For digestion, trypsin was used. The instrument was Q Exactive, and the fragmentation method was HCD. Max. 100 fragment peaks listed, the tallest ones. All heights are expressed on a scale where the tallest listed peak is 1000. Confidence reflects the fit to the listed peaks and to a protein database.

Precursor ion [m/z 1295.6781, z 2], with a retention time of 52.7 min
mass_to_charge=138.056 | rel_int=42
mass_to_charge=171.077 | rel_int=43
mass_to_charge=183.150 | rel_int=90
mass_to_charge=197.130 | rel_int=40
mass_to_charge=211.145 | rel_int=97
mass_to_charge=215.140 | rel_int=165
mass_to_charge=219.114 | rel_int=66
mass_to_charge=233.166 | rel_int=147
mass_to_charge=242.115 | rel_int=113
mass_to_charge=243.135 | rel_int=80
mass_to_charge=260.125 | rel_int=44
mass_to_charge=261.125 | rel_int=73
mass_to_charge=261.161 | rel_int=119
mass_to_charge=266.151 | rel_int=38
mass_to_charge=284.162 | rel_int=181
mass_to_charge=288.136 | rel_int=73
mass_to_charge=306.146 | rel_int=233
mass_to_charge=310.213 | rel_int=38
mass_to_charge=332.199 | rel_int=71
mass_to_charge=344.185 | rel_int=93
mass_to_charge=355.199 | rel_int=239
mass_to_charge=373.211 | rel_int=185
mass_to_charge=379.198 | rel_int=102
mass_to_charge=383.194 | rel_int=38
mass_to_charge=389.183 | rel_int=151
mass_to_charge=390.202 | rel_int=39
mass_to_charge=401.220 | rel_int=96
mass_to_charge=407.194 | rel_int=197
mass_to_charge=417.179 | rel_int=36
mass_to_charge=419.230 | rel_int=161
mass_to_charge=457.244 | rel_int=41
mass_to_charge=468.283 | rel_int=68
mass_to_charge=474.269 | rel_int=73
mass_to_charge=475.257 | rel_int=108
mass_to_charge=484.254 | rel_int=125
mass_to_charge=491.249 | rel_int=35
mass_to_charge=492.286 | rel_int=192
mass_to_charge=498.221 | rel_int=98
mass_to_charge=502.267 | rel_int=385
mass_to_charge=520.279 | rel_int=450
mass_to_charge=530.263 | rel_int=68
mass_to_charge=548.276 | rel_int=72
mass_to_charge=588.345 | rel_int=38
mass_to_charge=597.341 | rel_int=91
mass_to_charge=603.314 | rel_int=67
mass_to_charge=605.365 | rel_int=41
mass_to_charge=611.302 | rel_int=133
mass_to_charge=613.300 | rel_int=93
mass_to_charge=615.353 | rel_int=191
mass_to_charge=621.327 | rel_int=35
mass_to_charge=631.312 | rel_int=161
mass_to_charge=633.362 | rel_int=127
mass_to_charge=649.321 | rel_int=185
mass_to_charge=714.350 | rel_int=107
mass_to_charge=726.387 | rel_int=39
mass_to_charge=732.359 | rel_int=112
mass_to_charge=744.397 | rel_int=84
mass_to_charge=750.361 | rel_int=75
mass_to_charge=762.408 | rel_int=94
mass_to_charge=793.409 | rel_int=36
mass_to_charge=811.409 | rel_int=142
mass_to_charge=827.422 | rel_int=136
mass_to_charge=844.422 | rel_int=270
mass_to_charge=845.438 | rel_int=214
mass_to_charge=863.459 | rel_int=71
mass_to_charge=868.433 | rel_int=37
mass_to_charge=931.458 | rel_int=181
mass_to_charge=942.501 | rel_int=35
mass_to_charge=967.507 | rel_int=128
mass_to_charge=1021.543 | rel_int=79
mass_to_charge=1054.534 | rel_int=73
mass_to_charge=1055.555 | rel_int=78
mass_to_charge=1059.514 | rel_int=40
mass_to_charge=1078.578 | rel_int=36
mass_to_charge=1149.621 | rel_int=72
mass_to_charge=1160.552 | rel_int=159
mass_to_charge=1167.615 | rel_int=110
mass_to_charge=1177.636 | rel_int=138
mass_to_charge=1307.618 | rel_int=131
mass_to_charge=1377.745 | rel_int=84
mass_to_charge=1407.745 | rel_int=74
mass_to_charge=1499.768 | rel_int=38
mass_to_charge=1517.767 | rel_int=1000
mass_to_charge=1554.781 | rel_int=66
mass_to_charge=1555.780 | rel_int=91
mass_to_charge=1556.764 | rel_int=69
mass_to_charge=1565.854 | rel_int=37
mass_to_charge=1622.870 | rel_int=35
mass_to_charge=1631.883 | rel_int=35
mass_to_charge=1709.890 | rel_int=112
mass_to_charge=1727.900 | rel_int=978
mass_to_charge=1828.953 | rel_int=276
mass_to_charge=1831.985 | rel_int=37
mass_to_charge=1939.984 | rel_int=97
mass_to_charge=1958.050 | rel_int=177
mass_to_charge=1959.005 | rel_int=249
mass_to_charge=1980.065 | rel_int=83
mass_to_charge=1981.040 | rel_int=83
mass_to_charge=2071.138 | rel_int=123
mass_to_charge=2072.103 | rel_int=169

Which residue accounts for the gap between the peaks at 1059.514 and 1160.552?
A difference of 101.038 is observed; it matches threonine (T), residue mass 101.048.

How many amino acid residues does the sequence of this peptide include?
Residue count: 25.

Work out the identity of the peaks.
- 844.422: y(9)
- 931.458: y(10)
- 1059.514: y(11)
- 1160.552: y(12)
- 1307.618: y(13)
- 1517.767: y(15)
- 1727.900: y(17)
- 1828.953: y(18)
- 215.140: b(2)
- 373.211: b(4)
- 520.279: b(5)
- 633.362: b(6)
- 762.408: b(7)
- 863.459: b(8)
- 942.501: b(17)++
- 1499.768: y(15)-H2O
- 1709.890: y(17)-H2O
- 1939.984: y(19)-H2O
- 197.130: b(2)-H2O
- 284.162: b(3)-H2O
- 355.199: b(4)-H2O
- 502.267: b(5)-H2O
- 615.353: b(6)-H2O
- 744.397: b(7)-H2O
- 845.438: b(8)-H2O
- 1055.555: b(20)-NH3++
- 492.286: a(5)
- 605.365: a(6)
- 183.150: int. PI-CO
- 211.145: int. PI
- 219.114: int. AF
- 233.166: int. FI-CO
- 242.115: int. TSA-H2O
- 243.135: int. IE
- 260.125: int. TSA
- 261.161: int. FI
- 288.136: int. SAF-H2O
- 306.146: int. SAF
- 332.199: int. AFI
- 344.185: int. IET
- 390.202: int. FIE
- 407.194: int. TSAF
- 419.230: int. SAFI
- 491.249: int. FIET

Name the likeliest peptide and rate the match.
LTSAFIETPIPLFTQSHGVSLSTGS
Posterior probability: 0.99

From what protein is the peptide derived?
Filensin (BFSP1, Q12934), residues 320 to 344.